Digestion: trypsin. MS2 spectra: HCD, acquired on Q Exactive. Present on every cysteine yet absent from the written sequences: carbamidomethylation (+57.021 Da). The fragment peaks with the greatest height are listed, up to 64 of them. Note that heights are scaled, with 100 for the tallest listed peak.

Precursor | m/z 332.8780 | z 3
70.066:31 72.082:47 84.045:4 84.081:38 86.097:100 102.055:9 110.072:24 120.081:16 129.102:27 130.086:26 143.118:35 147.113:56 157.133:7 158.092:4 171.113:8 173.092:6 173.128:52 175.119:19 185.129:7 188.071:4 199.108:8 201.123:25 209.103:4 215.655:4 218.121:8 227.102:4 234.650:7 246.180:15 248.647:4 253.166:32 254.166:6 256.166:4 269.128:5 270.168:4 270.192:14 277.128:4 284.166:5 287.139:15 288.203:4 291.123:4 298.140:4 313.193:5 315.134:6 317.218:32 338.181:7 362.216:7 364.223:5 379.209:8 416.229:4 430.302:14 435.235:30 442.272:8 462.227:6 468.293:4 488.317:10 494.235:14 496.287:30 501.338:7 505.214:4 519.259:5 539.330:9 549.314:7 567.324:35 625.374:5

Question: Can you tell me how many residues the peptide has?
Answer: It has 9 residues.

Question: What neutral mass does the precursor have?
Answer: It comes to 995.612 Da, via (m/z − 1.00728) × 3.

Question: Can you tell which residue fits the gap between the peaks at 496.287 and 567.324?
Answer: The two peaks differ by 71.037; this matches alanine (A), residue mass 71.037.

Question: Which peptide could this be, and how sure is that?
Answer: LRPEALAVK
Posterior probability: 99%
Alternative assignments: -

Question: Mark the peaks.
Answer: 86.097: imm(L/I), 147.113: y1, 72.082: imm(V), 84.081: imm(K-NH3), 567.324: b5, 143.118: internal AV-CO, 253.166: b2-NH3, 317.218: y3, 70.066: imm(P), 496.287: b4, 129.102: y1-H2O, 130.086: y1-NH3, 175.119: b3-H2O++, 246.180: y2, 270.192: b2, 430.302: y4, 539.330: a5, 102.055: imm(E), 442.272: y8++, 199.108: internal PE-CO, 171.113: internal AV, 185.129: internal AL, 501.338: y5, 157.133: internal AL-CO, 549.314: b5-H2O, 284.166: b5++, 364.223: y7++, 84.045: imm(E-H2O), 298.140: internal PEA, 215.655: y4++, 256.166: internal ALA, 227.102: internal PE, 468.293: a4, 248.647: b4++

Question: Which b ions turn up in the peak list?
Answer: b2, b4 and b5.

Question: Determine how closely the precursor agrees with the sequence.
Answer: The deviation from the calculated m/z of 332.8782 is -0.6 ppm.